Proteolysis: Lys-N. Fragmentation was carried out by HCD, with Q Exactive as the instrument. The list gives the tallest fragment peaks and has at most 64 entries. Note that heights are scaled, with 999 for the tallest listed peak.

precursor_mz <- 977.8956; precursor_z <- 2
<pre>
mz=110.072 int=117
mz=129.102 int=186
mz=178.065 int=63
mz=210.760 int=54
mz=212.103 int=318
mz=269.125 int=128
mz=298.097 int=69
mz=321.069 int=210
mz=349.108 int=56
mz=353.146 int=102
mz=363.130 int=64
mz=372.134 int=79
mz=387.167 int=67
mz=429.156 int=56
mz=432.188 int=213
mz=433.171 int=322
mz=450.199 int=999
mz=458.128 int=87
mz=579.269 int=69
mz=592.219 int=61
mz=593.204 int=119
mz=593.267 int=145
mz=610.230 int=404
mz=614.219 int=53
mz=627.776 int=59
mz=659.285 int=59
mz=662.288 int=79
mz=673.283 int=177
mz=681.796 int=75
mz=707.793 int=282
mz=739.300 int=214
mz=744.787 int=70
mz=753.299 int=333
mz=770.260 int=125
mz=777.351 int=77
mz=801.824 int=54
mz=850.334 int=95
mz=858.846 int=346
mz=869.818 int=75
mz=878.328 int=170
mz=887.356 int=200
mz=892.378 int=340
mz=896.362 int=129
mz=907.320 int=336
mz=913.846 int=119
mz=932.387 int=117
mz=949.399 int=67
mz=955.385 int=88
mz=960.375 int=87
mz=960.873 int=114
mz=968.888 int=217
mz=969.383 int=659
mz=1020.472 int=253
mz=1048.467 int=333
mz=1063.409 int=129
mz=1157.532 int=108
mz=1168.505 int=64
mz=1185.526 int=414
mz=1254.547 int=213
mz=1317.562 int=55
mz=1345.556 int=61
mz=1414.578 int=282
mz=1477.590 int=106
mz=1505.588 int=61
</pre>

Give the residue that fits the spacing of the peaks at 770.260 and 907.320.
gap=137.060; residue=histidine (H); residue mass=137.059

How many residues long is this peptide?
16 residues.

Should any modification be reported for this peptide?
Yes, this peptide has carbamidomethylation on C4, carbamidomethylation on C5, carbamidomethylation on C11 and carbamidomethylation on C12.

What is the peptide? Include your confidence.
KATC(cam)C(cam)RDGVHC(cam)C(cam)PNGY (very strong)

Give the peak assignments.
y4 at 450.20; p-NH3++ at 969.38; b10 at 1185.53; y5 at 610.23; b14++ at 858.85; b7 at 892.38; y7 at 907.32; b9 at 1048.47; b12++ at 753.30; y4-NH3 at 433.17; internal-PN at 212.10; a9 at 1020.47; p-H2O++ at 968.89; y4-H2O at 432.19; internal-C(cam)C(cam) at 321.07; b15++ at 887.36; b11++ at 673.28; y14++ at 878.33; b10++ at 593.27; y9 at 1063.41; internal-PNG at 269.13; y6 at 770.26; y15++ at 913.85; y5-NH3 at 593.20; immonium H at 110.07; a10 at 1157.53; a12 at 1477.59; y3 at 353.15; b14-NH3++ at 850.33; internal-HC(cam)C(cam) at 458.13; internal-C(cam)PN at 372.13; b6 at 777.35; y14-NH3++ at 869.82; b12-NH3++ at 744.79; internal-HC(cam) at 298.10; b8 at 949.40; b10-NH3 at 1168.51; b11 at 1345.56; b12 at 1505.59; internal-C(cam)PNG at 429.16; a11 at 1317.56; b13++ at 801.82

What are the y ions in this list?
y3, y4, y5, y6, y7, y9, y14 and y15.

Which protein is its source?
Granulins domain-containing protein (BOX15_Mlig012272g1, A0A267DUB2), residues 656 to 671; it is shared, with other genes numbering 4.

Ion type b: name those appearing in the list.
b6, b7, b8, b9, b10, b11, b12, b13, b14 and b15.

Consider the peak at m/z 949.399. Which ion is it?
m/z 949.399 is due to b8, that is, the first 8 residues (KATCCRDG), charge 1+.